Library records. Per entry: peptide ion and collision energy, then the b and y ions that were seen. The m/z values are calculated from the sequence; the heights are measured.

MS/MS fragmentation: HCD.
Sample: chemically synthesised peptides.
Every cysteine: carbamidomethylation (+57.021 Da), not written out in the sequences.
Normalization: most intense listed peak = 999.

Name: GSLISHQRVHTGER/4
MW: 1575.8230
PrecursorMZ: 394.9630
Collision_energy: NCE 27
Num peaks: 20
145.06 80 b(2)
175.12 130 y(1)
231.62 10 y(4)^2
258.14 30 b(3)
300.15 30 y(5)^2
361.18 80 y(3)
373.86 360 y(9)^3
402.87 789 y(10)^3
427.73 50 y(7)^2
440.57 999 y(11)^3
462.23 150 y(4)
478.26 400 y(12)^3
491.76 250 y(8)^2
507.27 50 y(13)^3
558.31 30 b(10)^2
560.29 240 y(9)^2
599.29 40 y(5)
603.81 959 y(10)^2
660.35 120 y(11)^2
698.36 20 y(6)

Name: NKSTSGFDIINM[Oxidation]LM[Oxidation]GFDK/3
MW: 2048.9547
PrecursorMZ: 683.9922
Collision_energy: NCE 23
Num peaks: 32
147.11 63 y(1)
243.15 63 b(2)
262.14 174 y(2)
409.21 48 y(3)
419.19 222 b(8)^2
437.20 79 y(7)^2
466.23 285 y(4)
475.73 333 b(9)^2
494.22 365 y(8)^2
532.27 111 b(10)^2
550.76 301 y(9)^2
575.28 48 b(6)
589.30 95 b(11)^2
607.30 79 y(10)^2
613.27 206 y(5)
662.81 143 b(12)^2
664.81 16 y(11)^2
719.36 48 b(13)^2
722.35 63 b(7)
726.35 238 y(6)
792.87 63 b(14)^2
821.38 48 b(15)^2
837.37 619 b(8)
873.38 206 y(7)
894.92 48 b(16)^2
904.42 32 y(16)^2
950.46 777 b(9)
952.43 127 b(17)^2
987.43 999 y(8)
1063.54 206 b(10)
1100.51 254 y(9)
1177.58 16 b(11)

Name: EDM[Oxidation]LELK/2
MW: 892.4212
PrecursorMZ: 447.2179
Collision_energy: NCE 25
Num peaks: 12
147.11 607 y(1)
245.08 39 b(2)
260.20 999 y(2)
325.18 215 y(5)^2
382.70 98 y(6)^2
389.24 725 y(3)
392.11 59 b(3)
502.32 627 y(4)
505.20 39 b(4)
634.24 20 b(5)
649.36 196 y(5)
764.39 98 y(6)

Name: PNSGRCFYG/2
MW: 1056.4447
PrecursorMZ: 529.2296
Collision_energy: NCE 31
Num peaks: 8
212.10 230 b(2)
239.10 150 y(2)
336.65 60 b(6)^2
410.18 50 b(7)^2
759.32 150 y(6)
819.36 160 b(7)
846.36 649 y(7)
960.40 999 y(8)

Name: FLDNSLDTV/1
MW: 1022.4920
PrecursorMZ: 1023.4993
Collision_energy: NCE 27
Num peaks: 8
261.16 150 b(2)
376.19 180 b(3)
490.23 200 b(4)
534.28 110 y(5)
577.26 699 b(5)
690.35 380 b(6)
805.37 999 b(7)
906.42 559 b(8)

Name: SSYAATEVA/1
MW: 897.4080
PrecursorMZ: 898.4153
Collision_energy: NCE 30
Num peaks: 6
189.12 239 y(2)
338.13 872 b(3)
409.17 999 b(4)
480.21 760 b(5)
581.26 310 b(6)
710.30 324 b(7)

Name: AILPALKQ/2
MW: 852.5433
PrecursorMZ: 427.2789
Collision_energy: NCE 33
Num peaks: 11
147.08 110 y(1)
185.13 909 b(2)
275.17 450 y(2)
278.68 629 y(5)^2
298.21 60 b(3)
335.22 60 y(6)^2
388.26 190 y(3)
395.27 80 b(4)
459.29 160 y(4)
556.35 999 y(5)
669.43 220 y(6)

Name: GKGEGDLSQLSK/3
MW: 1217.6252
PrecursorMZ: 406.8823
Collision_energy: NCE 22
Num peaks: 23
147.11 90 y(1)
186.12 90 b(2)
234.14 210 y(2)
238.15 40 y(4)^2
272.62 90 b(6)^2
281.66 170 y(5)^2
329.16 70 b(7)^2
338.21 90 y(6)^2
347.23 290 y(3)
372.19 80 b(4)
372.68 90 b(8)^2
429.21 30 b(5)
436.71 20 b(9)^2
475.29 370 y(4)
493.25 10 b(10)^2
536.77 20 b(11)^2
544.24 819 b(6)
562.32 999 y(5)
657.32 230 b(7)
675.40 110 y(6)
744.35 40 b(8)
847.45 10 y(8)
872.41 50 b(9)

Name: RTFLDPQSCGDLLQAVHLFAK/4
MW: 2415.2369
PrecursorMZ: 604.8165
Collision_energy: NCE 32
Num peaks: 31
147.11 75 y(1)
218.15 43 y(2)
308.18 21 y(5)^2
365.22 64 y(3)
365.70 21 b(6)^2
393.24 21 y(7)^2
405.22 118 b(3)
429.73 21 b(7)^2
457.27 21 y(8)^2
478.30 43 y(4)
491.26 21 y(13)^3
513.81 21 y(9)^2
518.31 150 b(4)
570.35 32 y(10)^2
595.31 86 y(16)^3
615.36 140 y(5)
627.86 21 y(11)^2
633.34 999 b(5)
656.37 107 y(12)^2
714.43 75 y(6)
730.39 64 b(6)
736.39 54 y(13)^2
779.91 183 y(14)^2
785.47 150 y(7)
858.45 54 b(7)
892.46 43 y(16)^2
913.53 150 y(8)
945.48 21 b(8)
1026.61 75 y(9)
1139.69 43 y(10)
1311.74 32 y(12)

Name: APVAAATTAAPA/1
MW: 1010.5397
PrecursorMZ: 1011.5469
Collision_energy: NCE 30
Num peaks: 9
187.11 200 y(2)
268.17 420 b(3)
339.20 709 b(4)
410.24 999 b(5)
481.28 669 b(6)
582.32 170 b(7)
683.37 320 b(8)
754.41 450 b(9)
825.45 290 b(10)